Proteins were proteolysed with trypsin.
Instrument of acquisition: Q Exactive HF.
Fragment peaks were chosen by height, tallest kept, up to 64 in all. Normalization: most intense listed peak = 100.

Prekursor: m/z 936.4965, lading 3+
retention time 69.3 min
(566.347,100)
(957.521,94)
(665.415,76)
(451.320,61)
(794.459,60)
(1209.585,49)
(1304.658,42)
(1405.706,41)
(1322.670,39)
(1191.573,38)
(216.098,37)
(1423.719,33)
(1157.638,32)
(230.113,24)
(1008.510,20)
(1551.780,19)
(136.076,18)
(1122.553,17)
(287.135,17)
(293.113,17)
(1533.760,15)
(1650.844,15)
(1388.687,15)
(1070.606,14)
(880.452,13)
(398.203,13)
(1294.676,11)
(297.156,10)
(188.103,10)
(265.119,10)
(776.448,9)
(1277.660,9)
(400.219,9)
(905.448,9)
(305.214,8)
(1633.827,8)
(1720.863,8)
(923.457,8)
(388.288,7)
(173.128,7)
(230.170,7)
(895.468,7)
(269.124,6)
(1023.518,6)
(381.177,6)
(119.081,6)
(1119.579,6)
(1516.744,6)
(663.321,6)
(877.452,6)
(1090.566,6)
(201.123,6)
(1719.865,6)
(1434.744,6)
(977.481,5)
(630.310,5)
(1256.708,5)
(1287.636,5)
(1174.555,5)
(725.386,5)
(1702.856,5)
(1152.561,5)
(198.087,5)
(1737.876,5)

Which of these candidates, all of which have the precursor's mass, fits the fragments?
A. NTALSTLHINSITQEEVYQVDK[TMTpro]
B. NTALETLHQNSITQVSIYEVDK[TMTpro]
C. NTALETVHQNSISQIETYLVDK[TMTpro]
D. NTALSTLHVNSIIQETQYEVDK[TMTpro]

Candidate B: NTALETLHQNSITQVSIYEVDK[TMTpro].

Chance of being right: 99%
Peak assignments: {"y1": 451.320, "y2": 566.347, "y3": 665.415, "y4": 794.459, "y5": 957.521, "y6": 1070.606, "y7": 1157.638, "y8": 1256.708, "b2": 216.098, "b3": 287.135, "b4": 400.219, "b6": 630.310, "b8": 880.452, "b9": 1008.510, "b10": 1122.553, "b11": 1209.585, "b12": 1322.670, "b13": 1423.719, "b14": 1551.780, "b15": 1650.844, "b16": 1737.876, "y4-H2O": 776.448, "b2-H2O": 198.087, "b3-H2O": 269.124, "b7-H2O": 725.386, "b11-H2O": 1191.573, "b12-H2O": 1304.658, "b13-H2O": 1405.706, "b14-H2O": 1533.760, "b15-NH3": 1633.827, "b16-H2O": 1719.865, "b16-NH3": 1720.863, "a2": 188.103, "a12": 1294.676, "SI-CO internal": 173.128, "SI internal": 201.123, "TQ internal": 230.113, "YE-CO internal": 265.119, "YE internal": 293.113, "Y immonium": 136.076, "whole tag": 305.214}